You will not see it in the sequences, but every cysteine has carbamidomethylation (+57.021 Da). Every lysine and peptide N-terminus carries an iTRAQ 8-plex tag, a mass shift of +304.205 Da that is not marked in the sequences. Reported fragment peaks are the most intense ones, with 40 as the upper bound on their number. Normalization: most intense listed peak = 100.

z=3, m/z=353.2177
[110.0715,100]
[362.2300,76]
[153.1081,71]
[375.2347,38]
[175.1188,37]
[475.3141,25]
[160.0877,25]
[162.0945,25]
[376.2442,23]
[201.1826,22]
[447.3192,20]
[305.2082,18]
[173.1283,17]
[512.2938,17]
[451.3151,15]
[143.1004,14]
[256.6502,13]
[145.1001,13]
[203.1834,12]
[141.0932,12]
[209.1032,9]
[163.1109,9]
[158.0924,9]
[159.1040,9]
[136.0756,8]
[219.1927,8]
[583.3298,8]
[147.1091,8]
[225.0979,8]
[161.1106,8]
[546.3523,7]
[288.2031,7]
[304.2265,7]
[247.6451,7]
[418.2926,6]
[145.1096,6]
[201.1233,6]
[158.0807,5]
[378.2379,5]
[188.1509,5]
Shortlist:
#1 GLAHSIR (confidence 99%)
Molecular formula: C39[13C]7H80N15[15N]O12; Precursor mass error: -3.2 ppm; Backbone bonds with an ion: 6 of 6; Protein match: Glutathione S-transferase Mu 2 (GSTM2, P28161); Protein's organism: Homo sapiens
Peak annotations:
[110.0715,100] [imm. H]
[362.2300,76] [b_1]
[153.1081,71] [?]
[375.2347,38] [y_3]
[175.1188,37] [y_1]
[475.3141,25] [b_2]
[160.0877,25] [?]
[162.0945,25] [?]
[376.2442,23] [?]
[201.1826,22] [?]
[447.3192,20] [a_2]
[305.2082,18] [?]
[173.1283,17] [int. SI-CO]
[512.2938,17] [y_4]
[451.3151,15] [?]
[143.1004,14] [?]
[256.6502,13] [y_4²⁺]
[145.1001,13] [?]
[203.1834,12] [?]
[141.0932,12] [?]
[209.1032,9] [int. AH]
[163.1109,9] [?]
[158.0924,9] [y_1-NH3]
[159.1040,9] [?]
[136.0756,8] [?]
[219.1927,8] [?]
[583.3298,8] [y_5]
[147.1091,8] [?]
[225.0979,8] [int. HS]
[161.1106,8] [?]
[546.3523,7] [b_3]
[288.2031,7] [y_2]
[304.2265,7] [?]
[247.6451,7] [y_4-H2O²⁺]
[418.2926,6] [?]
[145.1096,6] [?]
[201.1233,6] [int. SI]
[158.0807,5] [?]
[378.2379,5] [?]
[188.1509,5] [?]

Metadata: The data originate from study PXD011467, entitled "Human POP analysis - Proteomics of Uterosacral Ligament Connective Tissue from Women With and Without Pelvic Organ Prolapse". Organism of origin: Homo sapiens. Conditions of this sample: material: uterosacral ligament connective tissue. The peptides come from proteins digested with trypsin. Acquired on Q Exactive.